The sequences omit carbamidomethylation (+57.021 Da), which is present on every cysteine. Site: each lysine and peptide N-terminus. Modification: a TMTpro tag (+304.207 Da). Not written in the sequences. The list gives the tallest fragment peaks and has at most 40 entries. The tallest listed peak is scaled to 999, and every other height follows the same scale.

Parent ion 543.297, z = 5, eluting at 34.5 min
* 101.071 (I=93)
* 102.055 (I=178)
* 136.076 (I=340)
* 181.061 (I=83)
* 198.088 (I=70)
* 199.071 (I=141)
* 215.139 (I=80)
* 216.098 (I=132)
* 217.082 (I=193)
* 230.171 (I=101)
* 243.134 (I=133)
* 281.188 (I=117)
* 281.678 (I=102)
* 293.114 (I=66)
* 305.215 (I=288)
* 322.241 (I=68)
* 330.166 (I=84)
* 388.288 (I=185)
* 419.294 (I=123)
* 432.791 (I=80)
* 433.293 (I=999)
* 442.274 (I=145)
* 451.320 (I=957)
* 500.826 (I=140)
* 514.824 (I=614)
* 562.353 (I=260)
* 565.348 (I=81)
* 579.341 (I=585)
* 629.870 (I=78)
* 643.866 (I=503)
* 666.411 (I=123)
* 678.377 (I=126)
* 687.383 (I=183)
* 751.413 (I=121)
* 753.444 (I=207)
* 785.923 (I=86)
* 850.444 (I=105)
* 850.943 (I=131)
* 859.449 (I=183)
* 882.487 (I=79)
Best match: QKYEESQSELESSQK
Reliability: very high
Modified residues: only the fixed ones | Calculated monoisotopic mass: 2711.4435 Da | Share of listed intensity explained: 86% | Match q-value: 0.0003 | Observed mass: 2711.449 Da | Order not fixed by the main ion series: Q1-K2, S8-E9, S13-Q14
Peak assignments: 101.071 (imm Q) | 102.055 (imm E) | 136.076 (imm Y) | 198.088 (int SQ-H2O) | 199.071 (int ES-H2O) | 215.139 (int EL-CO) | 216.098 (int SQ) | 217.082 (int ES) | 243.134 (int EL) | 281.678 (y2-NH3 2+) | 293.114 (int YE) | 305.215 (tag ion) | 330.166 (int SEL) | 433.293 (b2 2+) | 451.320 (y1) | 514.824 (b3 2+) | 562.353 (y2-NH3) | 579.341 (b4 2+) | 643.866 (b5 2+) | 666.411 (y3) | 678.377 (b6-H2O 2+) | 687.383 (b6 2+) | 751.413 (b7 2+) | 753.444 (y4) | 785.923 (b8-H2O 2+) | 850.444 (b9-H2O 2+) | 850.943 (b9-NH3 2+) | 859.449 (b9 2+) | 882.487 (y5)

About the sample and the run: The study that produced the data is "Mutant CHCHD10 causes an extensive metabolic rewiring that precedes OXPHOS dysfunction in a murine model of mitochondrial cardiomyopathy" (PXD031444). This one is from Mus musculus. The sample was digested using trypsin. Mass spectrometer: Orbitrap Fusion Lumos. Fragmentation method: HCD.